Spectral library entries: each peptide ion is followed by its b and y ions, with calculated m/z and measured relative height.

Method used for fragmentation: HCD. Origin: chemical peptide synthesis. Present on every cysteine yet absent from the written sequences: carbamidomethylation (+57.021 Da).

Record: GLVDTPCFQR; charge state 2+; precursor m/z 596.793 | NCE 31
171.113/43.99[b2] 175.119/20.00[y1] 270.181/13.00[b3] 303.178/3.00[y2] 354.168/20.00[y5^2] 385.208/5.00[b4] 404.692/11.00[y6^2] 450.246/6.00[y3] 486.256/8.00[b5] 610.277/6.00[y4]
707.329/100.00[y5] 808.377/46.00[y6] 923.404/87.99[y7] 1022.472/26.00[y8]

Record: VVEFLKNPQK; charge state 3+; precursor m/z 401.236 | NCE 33
147.113/34.01[y1] 199.144/20.00[b2] 275.171/9.00[y2] 307.685/6.00[y5^2] 328.187/6.00[b3] 364.227/9.00[y6^2] 372.224/100.00[y3] 437.761/24.00[y7^2] 475.255/1.00[b4] 486.267/52.98[y4]
502.282/12.00[y8^2] 551.816/8.00[y9^2] 614.362/64.01[y5] 727.446/45.00[y6] 830.477/1.00[b7] 874.515/32.01[y7] 1003.557/9.00[y8]

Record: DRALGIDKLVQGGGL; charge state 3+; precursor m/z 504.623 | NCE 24
132.102/56.98[y1] 189.123/73.00[y2] 246.145/9.00[y3] 272.135/3.00[b2] 303.166/36.01[y4] 313.685/2.00[b6^2] 343.172/4.00[b3] 431.225/31.01[y5] 435.246/2.00[b8^2] 443.753/1.00[y9^2]
456.257/18.99[b4] 491.788/18.01[b9^2] 513.278/20.00[b5] 530.293/7.00[y6] 541.322/46.00[b10^2] 605.351/45.00[b11^2] 626.362/39.99[b6] 633.862/14.00[b12^2] 643.377/4.00[y7] 662.373/37.99[b13^2]
690.883/100.00[b14^2] 741.389/14.00[b7] 771.472/2.00[y8] 869.484/4.00[b8] 886.499/7.00[y9]